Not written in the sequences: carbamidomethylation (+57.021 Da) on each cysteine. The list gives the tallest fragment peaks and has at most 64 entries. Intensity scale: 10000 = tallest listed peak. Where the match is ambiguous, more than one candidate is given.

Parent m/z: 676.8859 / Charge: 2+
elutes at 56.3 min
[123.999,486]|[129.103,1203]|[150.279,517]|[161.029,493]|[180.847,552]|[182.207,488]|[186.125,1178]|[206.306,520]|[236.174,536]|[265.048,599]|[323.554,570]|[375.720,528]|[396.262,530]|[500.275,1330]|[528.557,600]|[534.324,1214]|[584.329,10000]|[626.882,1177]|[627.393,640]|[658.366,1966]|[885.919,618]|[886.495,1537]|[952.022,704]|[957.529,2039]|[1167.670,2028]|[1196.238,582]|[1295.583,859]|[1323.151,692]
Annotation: 658.366 is y6, 584.329 is y10(2+), 186.125 is b2 +GK, 396.262 is b4 +PI
Proposed peptides:
  GKPIAK(succ)AINQGR - toss-up
Measured neutral mass: 1351.757 Da

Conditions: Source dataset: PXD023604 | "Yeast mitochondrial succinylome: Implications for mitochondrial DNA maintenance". Sample species: Saccharomyces cerevisiae. Conditions of this sample: material: mitochondria (mitoplasts); genotype: wild type; extract: anti-succinyllysine enrichment. The digesting enzyme was trypsin. Acquired on LTQ Orbitrap Elite with HCD.